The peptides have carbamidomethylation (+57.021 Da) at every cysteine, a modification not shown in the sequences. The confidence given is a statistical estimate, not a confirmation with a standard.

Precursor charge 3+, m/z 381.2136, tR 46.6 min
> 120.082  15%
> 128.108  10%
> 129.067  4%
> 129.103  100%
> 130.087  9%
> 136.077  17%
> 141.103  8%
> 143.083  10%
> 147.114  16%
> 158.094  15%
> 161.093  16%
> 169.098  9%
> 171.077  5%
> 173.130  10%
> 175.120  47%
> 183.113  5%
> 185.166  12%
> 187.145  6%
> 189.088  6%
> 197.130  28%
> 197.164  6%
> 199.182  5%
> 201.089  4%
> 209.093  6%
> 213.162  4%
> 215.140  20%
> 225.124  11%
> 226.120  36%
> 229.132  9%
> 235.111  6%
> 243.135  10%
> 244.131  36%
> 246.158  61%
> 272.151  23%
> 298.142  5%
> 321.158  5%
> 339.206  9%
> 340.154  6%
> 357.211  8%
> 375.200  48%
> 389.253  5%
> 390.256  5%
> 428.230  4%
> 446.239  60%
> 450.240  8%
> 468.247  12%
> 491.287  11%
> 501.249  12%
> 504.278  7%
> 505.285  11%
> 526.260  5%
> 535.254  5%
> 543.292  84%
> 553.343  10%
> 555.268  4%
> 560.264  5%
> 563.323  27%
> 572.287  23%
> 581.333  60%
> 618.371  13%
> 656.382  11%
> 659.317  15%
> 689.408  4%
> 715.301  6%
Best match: ELDKLPAEAR
Certainty: 99%
Mods: none; Elemental formula: C49H84N14O17; Precursor mass error: +4.4 ppm; Bonds covered: 7 of 9; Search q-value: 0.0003; Source protein: Adenylosuccinate synthetase (A0A8R2R9Y5); Organism: Bombyx mori
Peak labels:
175.120 → y1
246.158 → y2
375.200 → y3
446.239 → y4
543.292 → y5
272.151 → y5²⁺
656.382 → y6
243.135 → b2
158.094 → y1-NH3
229.132 → y2-NH3
428.230 → y4-H2O
526.260 → y5-NH3
225.124 → b2-H2O
340.154 → b3-H2O
468.247 → b4-H2O
581.333 → b5-H2O
215.140 → a2
141.103 → internal-PA-CO
169.098 → internal-PA
201.089 → internal-AE
244.131 → internal-DK
298.142 → internal-PAE

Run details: The sample was obtained from Bombyx mori. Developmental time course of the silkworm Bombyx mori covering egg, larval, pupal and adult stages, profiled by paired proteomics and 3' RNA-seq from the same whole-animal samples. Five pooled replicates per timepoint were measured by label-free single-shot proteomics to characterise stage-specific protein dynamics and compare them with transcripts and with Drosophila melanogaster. Conditions of this sample: material: whole animal; time: egg, freshly laid (white); stage: egg. The digestion used trypsin. Spectra were recorded on Orbitrap Exploris 480 using HCD fragmentation.